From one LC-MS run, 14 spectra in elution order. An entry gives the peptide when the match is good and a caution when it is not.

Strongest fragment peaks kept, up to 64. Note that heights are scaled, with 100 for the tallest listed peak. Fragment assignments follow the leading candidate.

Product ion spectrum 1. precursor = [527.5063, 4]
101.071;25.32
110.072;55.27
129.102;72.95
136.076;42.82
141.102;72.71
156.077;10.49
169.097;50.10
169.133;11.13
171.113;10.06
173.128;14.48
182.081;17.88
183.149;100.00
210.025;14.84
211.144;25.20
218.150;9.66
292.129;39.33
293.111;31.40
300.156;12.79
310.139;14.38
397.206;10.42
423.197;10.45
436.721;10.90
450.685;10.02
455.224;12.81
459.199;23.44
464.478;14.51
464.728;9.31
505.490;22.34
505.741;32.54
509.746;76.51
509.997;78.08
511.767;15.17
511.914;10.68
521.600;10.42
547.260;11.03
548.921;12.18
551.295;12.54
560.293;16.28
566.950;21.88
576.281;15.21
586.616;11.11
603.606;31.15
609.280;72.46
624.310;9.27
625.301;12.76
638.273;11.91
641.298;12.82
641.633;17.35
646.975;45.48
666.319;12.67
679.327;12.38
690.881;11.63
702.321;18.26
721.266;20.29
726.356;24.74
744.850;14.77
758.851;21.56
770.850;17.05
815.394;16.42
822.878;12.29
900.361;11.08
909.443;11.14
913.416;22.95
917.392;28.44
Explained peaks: y1 (182.08) | y2 (310.14) | y5 (721.27) | y7 (917.39) | y7 2+ (459.20) | y10 2+ (638.27) | y11 2+ (702.32) | y12 2+ (770.85) | y13 3+ (547.26) | y15 2+ (913.42) | y15 3+ (609.28) | y16 3+ (646.98) | y17 3+ (679.33) | y17 4+ (509.75) | b2 (169.10) | y2-H2O (292.13) | y2-NH3 (293.11) | y7-NH3 (900.36) | y7-NH3 2+ (450.69) | a2 (141.10) | int. IGE (300.16) | int. PIGE (397.21) | int. GEVH (423.20) | Q immonium (101.07) | H immonium (110.07) | Y immonium (136.08) | y17 4+ iso1 (510.00)
Best candidate: APIGEVHKDDKPVNC[Carbamidomethyl]HQY (prob. 99%)
Modifications: carbamidomethylation on C15; Precursor mass error: +0.4 ppm; Intensity explained: 54%; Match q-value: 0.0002; Protein match: Sarcoplasmic/endoplasmic reticulum calcium ATPase 2 (ATP2A2, P16615); Protein's organism: Homo sapiens

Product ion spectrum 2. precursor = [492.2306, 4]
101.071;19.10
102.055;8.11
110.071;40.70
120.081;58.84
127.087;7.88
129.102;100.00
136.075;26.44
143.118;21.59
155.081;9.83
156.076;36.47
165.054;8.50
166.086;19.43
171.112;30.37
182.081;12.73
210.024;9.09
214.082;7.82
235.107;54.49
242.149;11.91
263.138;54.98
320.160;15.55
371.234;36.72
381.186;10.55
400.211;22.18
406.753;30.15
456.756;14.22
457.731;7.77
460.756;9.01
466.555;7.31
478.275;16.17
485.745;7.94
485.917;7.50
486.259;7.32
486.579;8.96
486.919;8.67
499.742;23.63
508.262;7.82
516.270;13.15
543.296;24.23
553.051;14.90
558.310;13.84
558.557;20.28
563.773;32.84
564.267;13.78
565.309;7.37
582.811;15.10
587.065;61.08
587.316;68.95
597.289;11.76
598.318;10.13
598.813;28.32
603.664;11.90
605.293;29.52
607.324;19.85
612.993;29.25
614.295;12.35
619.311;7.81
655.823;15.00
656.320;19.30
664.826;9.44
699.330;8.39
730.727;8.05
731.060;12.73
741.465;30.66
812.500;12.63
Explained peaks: y1 (166.09) | y2 (263.14) | y3 (320.16) | b8 2+ (499.74) | b9 2+ (563.77) | b10 2+ (614.30) | b11 2+ (664.83) | b10-H2O 2+ (605.29) | b12-H2O 2+ (699.33) | Q immonium (101.07) | E immonium (102.06) | H immonium (110.07) | F immonium (120.08)
Best candidate: KC[Carbamidomethyl]ERHTSVQTTSSGSGPF (prob. 90%)
Modifications: carbamidomethylation on C2; Precursor mass error: -3.9 ppm; Intensity explained: 25%; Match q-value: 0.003; Protein match: Fibronectin (FN1, P02751); Protein's organism: Homo sapiens

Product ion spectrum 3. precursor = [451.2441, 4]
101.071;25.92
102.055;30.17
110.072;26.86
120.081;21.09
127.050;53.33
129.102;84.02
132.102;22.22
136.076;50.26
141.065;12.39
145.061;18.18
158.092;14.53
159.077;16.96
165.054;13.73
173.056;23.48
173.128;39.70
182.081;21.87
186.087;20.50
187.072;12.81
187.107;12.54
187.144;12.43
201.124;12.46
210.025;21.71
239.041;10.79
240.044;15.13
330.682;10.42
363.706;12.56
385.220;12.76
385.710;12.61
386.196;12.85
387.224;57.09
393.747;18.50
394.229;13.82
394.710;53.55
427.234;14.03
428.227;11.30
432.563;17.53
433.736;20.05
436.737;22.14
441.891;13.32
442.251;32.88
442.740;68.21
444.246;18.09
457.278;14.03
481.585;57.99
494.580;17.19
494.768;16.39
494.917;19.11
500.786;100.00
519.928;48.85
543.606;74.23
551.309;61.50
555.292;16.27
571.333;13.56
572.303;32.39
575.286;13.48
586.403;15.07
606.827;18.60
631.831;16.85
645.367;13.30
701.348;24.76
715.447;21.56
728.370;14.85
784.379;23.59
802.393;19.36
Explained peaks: y1 (132.10) | y7 2+ (387.22) | y9 2+ (500.79) | y10 2+ (551.31) | b5 (457.28) | b6 (572.30) | b7 (701.35) | b8 (802.39) | y5-NH3 (571.33) | y8-H2O 2+ (442.25) | y8-NH3 2+ (442.74) | y11-H2O 2+ (606.83) | y14-H2O 2+ (728.37) | b8-H2O (784.38) | Q immonium (101.07) | E immonium (102.06)
Best candidate: KSIGADETVQGQGSRRL (prob. 90%)
Modifications: none; Precursor mass error: +1.7 ppm; Intensity explained: 34%; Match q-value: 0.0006; Protein match: E3 ubiquitin-protein ligase HECW1 (HECW1, Q76N89); Protein's organism: Homo sapiens

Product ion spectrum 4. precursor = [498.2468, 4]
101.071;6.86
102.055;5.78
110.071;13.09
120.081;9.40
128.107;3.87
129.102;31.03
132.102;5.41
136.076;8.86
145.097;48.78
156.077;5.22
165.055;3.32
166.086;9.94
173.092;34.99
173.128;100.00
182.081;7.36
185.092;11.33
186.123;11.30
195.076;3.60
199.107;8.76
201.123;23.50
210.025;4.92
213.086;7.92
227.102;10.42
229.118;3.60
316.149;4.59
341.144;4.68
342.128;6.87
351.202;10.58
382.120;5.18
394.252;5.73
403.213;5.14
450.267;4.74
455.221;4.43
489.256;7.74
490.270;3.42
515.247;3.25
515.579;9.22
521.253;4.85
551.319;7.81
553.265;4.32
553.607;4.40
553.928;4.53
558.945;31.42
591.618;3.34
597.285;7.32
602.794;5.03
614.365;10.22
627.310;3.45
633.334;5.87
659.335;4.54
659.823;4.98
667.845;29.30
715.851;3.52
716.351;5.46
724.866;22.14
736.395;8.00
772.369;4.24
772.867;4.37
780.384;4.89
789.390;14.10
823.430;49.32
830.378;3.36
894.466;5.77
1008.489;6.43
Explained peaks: y1 (132.10) | y6 (633.33) | y9 (1008.49) | y12 2+ (667.85) | y13 2+ (724.87) | y14 2+ (789.39) | y15 3+ (558.95) | y16 3+ (597.29) | b2 (201.12) | b3 (316.15) | b15 3+ (553.27) | y2-NH3 (229.12) | y12-NH3 2+ (659.34) | y13-NH3 2+ (716.35) | y14-H2O 2+ (780.38) | a2 (173.13) | int. PEN (341.14) | int. DPE (342.13) | E immonium (102.06)
Best candidate: SLDPENPTKSC[Carbamidomethyl]KSRGSNL (prob. 99%)
Modifications: carbamidomethylation on C11; Precursor mass error: -0.2 ppm; Intensity explained: 40%; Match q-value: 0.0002; Protein match: Large ribosomal subunit protein uL22 (RPL17, P18621); Protein's organism: Homo sapiens

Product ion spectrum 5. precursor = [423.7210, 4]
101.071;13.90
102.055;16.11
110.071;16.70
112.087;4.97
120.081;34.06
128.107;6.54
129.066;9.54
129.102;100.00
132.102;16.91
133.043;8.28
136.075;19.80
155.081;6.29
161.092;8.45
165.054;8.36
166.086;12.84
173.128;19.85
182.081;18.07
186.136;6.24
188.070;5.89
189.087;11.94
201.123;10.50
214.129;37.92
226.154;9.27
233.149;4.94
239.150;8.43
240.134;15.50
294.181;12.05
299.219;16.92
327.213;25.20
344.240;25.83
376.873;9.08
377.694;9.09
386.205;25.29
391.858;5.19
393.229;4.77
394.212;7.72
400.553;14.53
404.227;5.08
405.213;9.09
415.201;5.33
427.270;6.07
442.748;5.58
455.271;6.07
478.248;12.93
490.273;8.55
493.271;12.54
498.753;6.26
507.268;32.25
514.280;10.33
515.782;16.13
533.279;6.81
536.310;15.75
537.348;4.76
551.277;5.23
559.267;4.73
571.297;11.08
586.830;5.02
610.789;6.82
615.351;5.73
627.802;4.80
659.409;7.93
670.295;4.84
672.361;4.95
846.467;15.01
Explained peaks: y1 (166.09) | y2 (294.18) | y4 (551.28) | b2 (214.13) | b3 (327.21) | b4 (455.27) | b6 2+ (386.21) | b7 2+ (442.75) | b8 2+ (507.27) | b9 2+ (571.30) | y3-H2O (404.23) | y3-NH3 (405.21) | y9-NH3 2+ (610.79) | b6-NH3 2+ (377.69) | b8-NH3 2+ (498.75) | a2 (186.14) | a3 (299.22) | int. C[Carbamidomethyl]RIE (559.27) | Q immonium (101.07) | E immonium (102.06) | R-NH3 immonium (112.09) | F immonium (120.08) | C(cam) immonium (133.04)
Best candidate: RGLQC[Carbamidomethyl]RIEQEQKF (prob. 99%)
Modifications: carbamidomethylation on C5; Precursor mass error: -1.4 ppm; Intensity explained: 38%; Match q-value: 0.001; Protein match: Plasma membrane calcium-transporting ATPase 4 (ATP2B4, P23634); Protein's organism: Homo sapiens

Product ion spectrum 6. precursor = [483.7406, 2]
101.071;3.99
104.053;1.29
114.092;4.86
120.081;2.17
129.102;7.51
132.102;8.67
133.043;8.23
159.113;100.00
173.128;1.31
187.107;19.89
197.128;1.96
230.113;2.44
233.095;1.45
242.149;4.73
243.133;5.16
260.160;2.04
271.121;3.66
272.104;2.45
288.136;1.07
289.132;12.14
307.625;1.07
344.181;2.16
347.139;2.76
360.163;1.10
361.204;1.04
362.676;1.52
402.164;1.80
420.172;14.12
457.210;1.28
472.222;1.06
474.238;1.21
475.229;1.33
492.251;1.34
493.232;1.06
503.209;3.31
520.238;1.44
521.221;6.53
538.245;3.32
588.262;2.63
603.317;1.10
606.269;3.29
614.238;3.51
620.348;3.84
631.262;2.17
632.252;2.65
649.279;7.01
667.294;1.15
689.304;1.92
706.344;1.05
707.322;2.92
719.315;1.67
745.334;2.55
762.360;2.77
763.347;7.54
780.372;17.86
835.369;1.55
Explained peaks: y1 (132.10) | y2 (260.16) | y3 (361.20) | y4 (492.25) | y5 (620.35) | y6 (780.37) | b2 (187.11) | b3 (347.14) | b4 (475.23) | b5 (606.27) | b6 (707.32) | b7 (835.37) | y1-H2O (114.09) | y2-H2O (242.15) | y2-NH3 (243.13) | y3-NH3 (344.18) | y4-H2O (474.24) | y5-NH3 (603.32) | y6-H2O (762.36) | y6-NH3 (763.35) | b5-H2O (588.26) | b6-H2O (689.30) | a2 (159.11) | int. TQ (230.11) | int. MT (233.10) | int. C[Carbamidomethyl]K (289.13) | int. C[Carbamidomethyl]KM (420.17) | int. C[Carbamidomethyl]KMT (521.22) | Q immonium (101.07) | M immonium (104.05) | C(cam) immonium (133.04)
Best candidate: SVC[Carbamidomethyl]KMTQL (prob. 99%)
Modifications: carbamidomethylation on C3; Precursor mass error: -0.8 ppm; Intensity explained: 81%; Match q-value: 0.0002; Protein match: Very-long-chain 3-oxoacyl-CoA reductase (HSD17B12, Q53GQ0); Protein's organism: Homo sapiens

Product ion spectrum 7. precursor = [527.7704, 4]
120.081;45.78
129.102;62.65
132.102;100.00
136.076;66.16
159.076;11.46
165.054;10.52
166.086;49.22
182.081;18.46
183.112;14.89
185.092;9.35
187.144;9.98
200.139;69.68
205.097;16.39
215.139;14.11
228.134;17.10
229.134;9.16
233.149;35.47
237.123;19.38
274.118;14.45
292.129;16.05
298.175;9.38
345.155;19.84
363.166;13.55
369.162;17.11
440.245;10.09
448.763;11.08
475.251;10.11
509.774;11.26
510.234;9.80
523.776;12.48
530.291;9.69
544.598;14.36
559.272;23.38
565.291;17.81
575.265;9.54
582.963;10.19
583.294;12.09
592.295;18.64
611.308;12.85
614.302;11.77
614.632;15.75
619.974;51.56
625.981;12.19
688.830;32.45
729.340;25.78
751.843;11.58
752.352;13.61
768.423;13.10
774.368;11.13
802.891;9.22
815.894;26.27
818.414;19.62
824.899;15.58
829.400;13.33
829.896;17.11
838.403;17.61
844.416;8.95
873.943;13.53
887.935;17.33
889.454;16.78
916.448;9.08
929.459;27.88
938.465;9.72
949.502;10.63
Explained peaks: y1 (132.10) | y2 (233.15) | b2 (228.13) | b6 (729.34) | b11 2+ (688.83) | b14 2+ (838.40) | b14 3+ (559.27) | b15 2+ (887.94) | b15 3+ (592.30) | b16 2+ (938.47) | b16 3+ (625.98) | y2-H2O (215.14) | b14-H2O 2+ (829.40) | b14-NH3 2+ (829.90) | b16-H2O 2+ (929.46) | a2 (200.14) | Y immonium (136.08)
Best candidate: NLKEEDGRYRDPTTVTTL (prob. 90%)
Modifications: none; Precursor mass error: -1.0 ppm; Intensity explained: 40%; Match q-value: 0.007; Protein match: Serine/threonine-protein phosphatase 2A 55 kDa regulatory subunit B alpha isoform (PPP2R2A, P63151); Protein's organism: Homo sapiens

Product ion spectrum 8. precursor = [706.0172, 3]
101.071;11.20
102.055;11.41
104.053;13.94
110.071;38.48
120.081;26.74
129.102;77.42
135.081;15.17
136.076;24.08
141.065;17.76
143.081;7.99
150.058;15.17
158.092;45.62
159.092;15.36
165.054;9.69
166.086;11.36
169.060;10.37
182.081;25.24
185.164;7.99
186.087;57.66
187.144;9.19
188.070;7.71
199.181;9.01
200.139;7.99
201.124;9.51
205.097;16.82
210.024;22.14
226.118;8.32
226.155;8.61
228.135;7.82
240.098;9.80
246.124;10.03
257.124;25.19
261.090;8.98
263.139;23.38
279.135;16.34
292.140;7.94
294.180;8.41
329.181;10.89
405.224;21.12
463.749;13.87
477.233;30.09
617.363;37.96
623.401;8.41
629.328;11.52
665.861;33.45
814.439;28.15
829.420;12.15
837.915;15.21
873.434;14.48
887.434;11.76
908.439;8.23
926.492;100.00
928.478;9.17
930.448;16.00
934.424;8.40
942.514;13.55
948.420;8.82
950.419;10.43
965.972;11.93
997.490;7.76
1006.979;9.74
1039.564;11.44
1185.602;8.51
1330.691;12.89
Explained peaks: y5 (617.36) | y8 (926.49) | y8 2+ (463.75) | y9 (1039.56) | y12 (1330.69) | y12 2+ (665.86) | y15 2+ (837.92) | y16 2+ (873.43) | y17 2+ (930.45) | y18 2+ (965.97) | b2 (186.09) | b3 (257.12) | y15-NH3 2+ (829.42) | b2-NH3 (169.06) | b3-NH3 (240.10) | a2 (158.09) | int. AA (143.08) | int. PGH (292.14) | int. PGHL (405.22) | Q immonium (101.07) | E immonium (102.06) | H immonium (110.07)
Best candidate: NAANATQDPGHLPPDVRETL (prob. 90%)
Modifications: none; Precursor mass error: -2.2 ppm; Intensity explained: 46%; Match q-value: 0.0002; Protein match: G-protein-signaling modulator 1 (GPSM1, Q86YR5); Protein's organism: Homo sapiens

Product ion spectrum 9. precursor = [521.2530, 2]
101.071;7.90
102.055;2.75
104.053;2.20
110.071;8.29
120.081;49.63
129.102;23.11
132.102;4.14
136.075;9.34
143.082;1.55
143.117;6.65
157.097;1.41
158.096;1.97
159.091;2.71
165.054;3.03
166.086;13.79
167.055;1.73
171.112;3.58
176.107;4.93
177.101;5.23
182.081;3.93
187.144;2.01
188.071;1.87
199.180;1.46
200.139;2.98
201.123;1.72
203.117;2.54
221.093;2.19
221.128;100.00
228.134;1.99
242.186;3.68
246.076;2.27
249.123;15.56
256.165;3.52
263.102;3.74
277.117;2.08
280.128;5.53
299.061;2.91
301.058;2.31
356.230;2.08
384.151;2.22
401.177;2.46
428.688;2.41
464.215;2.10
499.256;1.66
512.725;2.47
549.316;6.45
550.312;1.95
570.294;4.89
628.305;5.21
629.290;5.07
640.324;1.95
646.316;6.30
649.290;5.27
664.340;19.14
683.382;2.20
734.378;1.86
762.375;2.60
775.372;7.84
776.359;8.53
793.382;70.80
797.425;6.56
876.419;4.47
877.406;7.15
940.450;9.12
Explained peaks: y1 (166.09) | y2 (280.13) | y4 (549.32) | y5 (664.34) | y6 (793.38) | y7 (940.45) | b2 (249.12) | b5 (649.29) | b6 (762.38) | b7 (876.42) | y2-NH3 (263.10) | y6-H2O (775.37) | y6-NH3 (776.36) | a2 (221.13) | a6 (734.38) | int. IN-CO (200.14) | int. IN (228.13) | int. FE (277.12) | int. EDR (401.18) | E immonium (102.06) | F immonium (120.08)
Best candidate: TFEDRINF (prob. 99%)
Modifications: none; Precursor mass error: -1.2 ppm; Intensity explained: 66%; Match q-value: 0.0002; Protein match: Serine hydroxymethyltransferase, mitochondrial (SHMT2, P34897); Protein's organism: Homo sapiens

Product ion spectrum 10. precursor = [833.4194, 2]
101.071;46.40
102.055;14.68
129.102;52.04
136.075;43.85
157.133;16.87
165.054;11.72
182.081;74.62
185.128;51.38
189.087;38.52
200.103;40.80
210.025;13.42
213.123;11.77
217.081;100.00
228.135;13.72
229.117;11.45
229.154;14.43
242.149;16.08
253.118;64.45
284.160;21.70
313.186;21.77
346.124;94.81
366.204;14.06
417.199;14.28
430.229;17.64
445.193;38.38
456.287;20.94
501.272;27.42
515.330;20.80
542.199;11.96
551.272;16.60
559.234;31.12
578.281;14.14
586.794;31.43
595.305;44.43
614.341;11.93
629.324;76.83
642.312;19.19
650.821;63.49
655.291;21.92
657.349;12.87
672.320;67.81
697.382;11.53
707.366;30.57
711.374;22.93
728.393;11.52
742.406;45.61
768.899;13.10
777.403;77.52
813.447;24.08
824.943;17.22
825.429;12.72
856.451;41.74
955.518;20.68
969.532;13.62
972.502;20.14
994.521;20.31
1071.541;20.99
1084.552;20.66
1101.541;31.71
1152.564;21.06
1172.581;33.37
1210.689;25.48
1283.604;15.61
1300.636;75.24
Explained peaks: y1 (182.08) | y2 (253.12) | y3 (366.20) | y9 (994.52) | b2 (217.08) | b3 (346.12) | b4 (445.19) | b5 (559.23) | b6 (672.32) | b9 (972.50) | b10 (1101.54) | b10 2+ (551.27) | b11 (1172.58) | b11 2+ (586.79) | b12 (1300.64) | b12 2+ (650.82) | b13 2+ (707.37) | b6-NH3 (655.29) | b11-NH3 2+ (578.28) | b12-NH3 (1283.60) | b12-NH3 2+ (642.31) | a2 (189.09) | a4 (417.20) | int. LA-CO (157.13) | int. LA (185.13) | int. AQ (200.10) | int. NI (228.14) | int. EV (229.12) | int. QL (242.15) | int. AQL (313.19) | int. KTAE (430.23) | Q immonium (101.07) | E immonium (102.06) | Y immonium (136.08)
Best candidate: SEEVNIKTAEAQLAY (prob. 99%)
Modifications: none; Precursor mass error: -0.9 ppm; Intensity explained: 62%; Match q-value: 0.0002; Protein match: Flotillin-2 (FLOT2, Q14254); Protein's organism: Homo sapiens

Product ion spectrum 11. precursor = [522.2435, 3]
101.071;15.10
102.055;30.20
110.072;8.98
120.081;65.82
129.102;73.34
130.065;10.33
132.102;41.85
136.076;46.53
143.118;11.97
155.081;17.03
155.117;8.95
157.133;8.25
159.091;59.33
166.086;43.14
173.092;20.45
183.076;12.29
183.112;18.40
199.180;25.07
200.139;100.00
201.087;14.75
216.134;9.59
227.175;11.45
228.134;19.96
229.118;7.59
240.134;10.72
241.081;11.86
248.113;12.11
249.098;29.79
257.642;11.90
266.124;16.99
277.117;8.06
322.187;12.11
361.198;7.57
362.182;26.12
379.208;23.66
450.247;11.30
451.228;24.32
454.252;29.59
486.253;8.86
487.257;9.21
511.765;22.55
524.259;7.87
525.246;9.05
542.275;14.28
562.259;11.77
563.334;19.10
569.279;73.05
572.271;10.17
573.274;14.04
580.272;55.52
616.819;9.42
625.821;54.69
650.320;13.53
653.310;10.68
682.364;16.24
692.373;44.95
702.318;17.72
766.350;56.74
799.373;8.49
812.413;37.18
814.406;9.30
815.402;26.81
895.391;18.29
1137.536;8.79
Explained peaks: y1 (166.09) | y3 (451.23) | y4 (580.27) | y5 (766.35) | y6 (895.39) | b2 (266.12) | b3 (379.21) | b4 (542.28) | b6 (799.37) | y2-H2O (277.12) | y4-H2O (562.26) | b2-H2O (248.11) | b2-NH3 (249.10) | b3-H2O (361.20) | b3-NH3 (362.18) | b4-H2O (524.26) | b4-NH3 (525.25) | a1 (101.07) | E immonium (102.06) | H immonium (110.07) | F immonium (120.08) | Y immonium (136.08) | W immonium (159.09)
Best candidate: QHLYQEWEREF (prob. 99%)
Modifications: none; Precursor mass error: -1.3 ppm; Intensity explained: 40%; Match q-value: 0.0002; Protein match: YLP motif-containing protein 1 (YLPM1, P49750); Protein's organism: Homo sapiens

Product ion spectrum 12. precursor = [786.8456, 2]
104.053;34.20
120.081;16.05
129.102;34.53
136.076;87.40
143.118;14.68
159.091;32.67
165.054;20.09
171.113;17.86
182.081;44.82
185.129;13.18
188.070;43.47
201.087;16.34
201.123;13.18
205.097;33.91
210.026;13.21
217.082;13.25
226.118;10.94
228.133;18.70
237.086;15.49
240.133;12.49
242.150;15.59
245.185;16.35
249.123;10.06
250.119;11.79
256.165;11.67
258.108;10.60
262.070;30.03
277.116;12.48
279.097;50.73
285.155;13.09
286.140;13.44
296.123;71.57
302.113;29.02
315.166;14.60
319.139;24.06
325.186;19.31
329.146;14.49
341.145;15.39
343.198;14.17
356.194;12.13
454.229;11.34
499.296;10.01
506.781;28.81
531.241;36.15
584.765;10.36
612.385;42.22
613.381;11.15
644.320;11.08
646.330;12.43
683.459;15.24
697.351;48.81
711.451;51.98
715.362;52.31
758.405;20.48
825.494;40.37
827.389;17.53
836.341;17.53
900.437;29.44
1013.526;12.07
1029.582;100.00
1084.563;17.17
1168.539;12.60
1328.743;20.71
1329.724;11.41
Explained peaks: y1 (182.08) | y2 (296.12) | b8 (836.34) | y2-NH3 (279.10) | M immonium (104.05) | Y immonium (136.08)
Best candidate: SSMSDTNLAEAGLNY (prob. 60%)

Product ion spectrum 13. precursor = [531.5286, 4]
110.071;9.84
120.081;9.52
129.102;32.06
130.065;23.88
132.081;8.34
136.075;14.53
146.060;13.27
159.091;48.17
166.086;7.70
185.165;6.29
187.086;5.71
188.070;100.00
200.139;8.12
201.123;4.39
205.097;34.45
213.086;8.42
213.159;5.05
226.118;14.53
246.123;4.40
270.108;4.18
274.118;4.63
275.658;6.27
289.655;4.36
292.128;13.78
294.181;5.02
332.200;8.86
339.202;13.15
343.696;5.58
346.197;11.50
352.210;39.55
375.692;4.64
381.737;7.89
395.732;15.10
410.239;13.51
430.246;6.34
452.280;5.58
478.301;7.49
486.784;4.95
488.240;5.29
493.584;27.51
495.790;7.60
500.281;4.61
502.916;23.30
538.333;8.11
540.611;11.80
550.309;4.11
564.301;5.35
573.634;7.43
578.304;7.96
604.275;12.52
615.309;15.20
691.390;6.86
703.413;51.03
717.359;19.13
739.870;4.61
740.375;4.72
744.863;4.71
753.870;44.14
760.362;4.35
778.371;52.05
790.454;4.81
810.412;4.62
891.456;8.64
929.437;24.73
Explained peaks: y1 (205.10) | y2 (292.13) | b6 (604.28) | b7 (717.36) | b9 (929.44) | b14 2+ (753.87) | b14 3+ (502.92) | b15 2+ (810.41) | b15 3+ (540.61) | b16 3+ (573.63) | y1-H2O (187.09) | y2-H2O (274.12) | b3-H2O (270.11) | b14-H2O 2+ (744.86) | int. KGML (430.25) | int. PKNTH (578.30) | int. PKNTHI (691.39) | H immonium (110.07) | W immonium (159.09)
Best candidate: DTAKGMLPDPKNTHIVISW (prob. 90%)
Modifications: none; Precursor mass error: -1.3 ppm; Intensity explained: 32%; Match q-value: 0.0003; Protein match: ADP/ATP translocase 2 (SLC25A5, P05141); Protein's organism: Homo sapiens

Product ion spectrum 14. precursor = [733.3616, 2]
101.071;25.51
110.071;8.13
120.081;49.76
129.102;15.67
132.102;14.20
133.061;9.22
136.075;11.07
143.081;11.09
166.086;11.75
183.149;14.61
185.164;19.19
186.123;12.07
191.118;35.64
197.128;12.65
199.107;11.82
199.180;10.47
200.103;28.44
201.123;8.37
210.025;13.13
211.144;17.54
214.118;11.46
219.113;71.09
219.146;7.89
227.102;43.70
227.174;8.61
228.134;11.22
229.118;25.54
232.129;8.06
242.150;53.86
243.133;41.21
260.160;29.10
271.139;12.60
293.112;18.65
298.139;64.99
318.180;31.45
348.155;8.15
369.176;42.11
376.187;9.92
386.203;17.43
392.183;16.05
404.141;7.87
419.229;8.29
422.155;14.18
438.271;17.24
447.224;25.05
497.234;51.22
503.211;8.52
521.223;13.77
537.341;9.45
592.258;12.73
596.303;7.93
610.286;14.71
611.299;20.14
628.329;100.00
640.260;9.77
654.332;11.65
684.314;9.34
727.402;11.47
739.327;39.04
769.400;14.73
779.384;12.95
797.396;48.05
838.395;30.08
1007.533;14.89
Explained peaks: y1 (132.10) | y2 (260.16) | y6 (628.33) | y7 (727.40) | b2 (219.11) | b3 (318.18) | b4 (447.22) | b5 (610.29) | b6 (739.33) | b7 (838.40) | y2-H2O (242.15) | y2-NH3 (243.13) | y6-NH3 (611.30) | a2 (191.12) | a4 (419.23) | int. AAQ (271.14) | int. PEA (298.14) | int. PEAA (369.18) | int. FVE (376.19) | int. VEY (392.18) | int. EYE-H2O (404.14) | int. EYE (422.16) | int. PEAAQ (497.23) | int. VEYE (521.22) | Q immonium (101.07) | F immonium (120.08) | Y immonium (136.08)
Best candidate: AFVEYEVPEAAQL (prob. 99%)
Modifications: none; Precursor mass error: -3.4 ppm; Intensity explained: 61%; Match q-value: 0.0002; Protein match: Poly(U)-binding-splicing factor PUF60 (PUF60, Q9UHX1); Protein's organism: Homo sapiens

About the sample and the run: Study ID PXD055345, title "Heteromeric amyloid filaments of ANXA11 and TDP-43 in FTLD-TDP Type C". Sampled organism(s): Homo sapiens. Sarkosyl-insoluble filaments, HFIP disassembly, urea, reduction/alkylation, chymotrypsin digestion, STAGE-tip fractionation (5-60% MeCN), nanoLC C18, Q Exactive Plus, DDA top15. Recorded for this sample: material: prefrontal cortex, sarkosyl-insoluble filament extract; clinical group: FTLD-TDP type C; extract: sarkosyl-insoluble, chymotrypsin digest; fraction: 2. Enzyme used for proteolysis: chymotrypsin. Fragmentation by HCD; spectra measured on Q Exactive Plus.